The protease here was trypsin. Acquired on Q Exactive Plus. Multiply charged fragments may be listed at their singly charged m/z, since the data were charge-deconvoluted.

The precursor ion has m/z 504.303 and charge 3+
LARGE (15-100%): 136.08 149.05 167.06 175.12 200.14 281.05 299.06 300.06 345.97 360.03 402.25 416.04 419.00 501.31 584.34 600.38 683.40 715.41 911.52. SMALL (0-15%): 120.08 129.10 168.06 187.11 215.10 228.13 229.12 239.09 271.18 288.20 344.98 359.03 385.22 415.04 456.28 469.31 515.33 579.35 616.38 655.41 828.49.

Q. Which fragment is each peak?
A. y1 +R = 175.12 | y2 +L = 288.20 | y3 +N = 402.25 | y4 +V = 501.31 | y5 +V = 600.38 | y6 +D = 715.41 | y7 +L = 828.49 | b2 +NL = 228.13 | b4 +KL = 469.31 | b5 +D = 584.34 | b6 +V = 683.40 | b8 +LD = 911.52 | y2-NH3 = 271.18 | y3-NH3 = 385.22 | a2 = 200.14 | a6 = 655.41 | int(DV-CO) = 187.11 | int(DV) = 215.10 | int(LD) = 229.12 | int(KLDV) = 456.28

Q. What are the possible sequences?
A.
1) NLKLDVLDVVNLR (99%)

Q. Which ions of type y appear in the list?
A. y1, y2, y3, y4, y5, y6 and y7.

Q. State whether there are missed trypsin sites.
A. It contains 1, located after K3.

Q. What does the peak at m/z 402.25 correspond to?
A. m/z 402.25 is identified as y3, representing the last 3 residues (NLR), charge 1+.